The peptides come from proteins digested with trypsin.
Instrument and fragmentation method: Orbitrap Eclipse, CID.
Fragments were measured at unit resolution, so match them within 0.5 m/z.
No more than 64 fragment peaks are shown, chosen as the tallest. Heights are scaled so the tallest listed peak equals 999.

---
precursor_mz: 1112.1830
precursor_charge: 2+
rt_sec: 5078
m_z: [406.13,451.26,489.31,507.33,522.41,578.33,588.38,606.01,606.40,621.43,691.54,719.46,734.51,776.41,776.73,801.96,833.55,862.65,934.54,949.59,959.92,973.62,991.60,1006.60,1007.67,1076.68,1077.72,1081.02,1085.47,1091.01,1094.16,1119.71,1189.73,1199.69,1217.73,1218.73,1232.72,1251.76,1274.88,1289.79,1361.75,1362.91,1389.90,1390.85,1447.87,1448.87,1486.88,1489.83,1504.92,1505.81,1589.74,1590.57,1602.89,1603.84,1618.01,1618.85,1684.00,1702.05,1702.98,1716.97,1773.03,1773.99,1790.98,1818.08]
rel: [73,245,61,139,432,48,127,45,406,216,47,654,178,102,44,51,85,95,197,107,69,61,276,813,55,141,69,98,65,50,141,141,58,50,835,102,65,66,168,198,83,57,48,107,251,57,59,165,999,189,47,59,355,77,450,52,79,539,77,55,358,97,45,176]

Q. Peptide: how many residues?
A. It contains 17 residues.

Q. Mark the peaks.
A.
406.13  b1
451.26  y1
489.31  b2-H2O
507.33  b2
522.41  y2
578.33  a3
588.38  b3-H2O
606.40  b3
621.43  y3
691.54  a4
719.46  b4
734.51  y4
776.41  b5
833.55  b6
862.65  y5
934.54  b7
949.59  y6
973.62  b8-H2O
991.60  b8
1006.60  y7
1007.67  y7 isotope
1076.68  a9
1119.71  y8
1189.73  a10
1199.69  b10-H2O
1217.73  b10
1218.73  b10 isotope
1232.72  y9
1274.88  b11
1289.79  y10
1361.75  b12
1362.91  b12 isotope
1390.85  y11
1447.87  y12
1448.87  y12 isotope
1486.88  y13-H2O
1489.83  b13
1504.92  y13
1505.81  y13 isotope
1602.89  b14
1603.84  b14 isotope
1618.01  y14
1618.85  y14 isotope
1684.00  b15-H2O
1702.05  b15
1702.98  b15 isotope
1716.97  y15
1773.03  b16
1773.99  b16 isotope
1818.08  y16

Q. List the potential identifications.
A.
1) (tmtpro)-TTVIGGTGLIGSQLVAK(tmtpro) - 99%

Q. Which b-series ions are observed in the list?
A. b1, b2, b3, b4, b5, b6, b7, b8, b10, b11, b12, b13, b14, b15 and b16.

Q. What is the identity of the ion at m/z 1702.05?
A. The peak at m/z 1702.05 belongs to b15, i.e. the first 15 residues (TTVIGGTGLIGSQLV), charge 1+.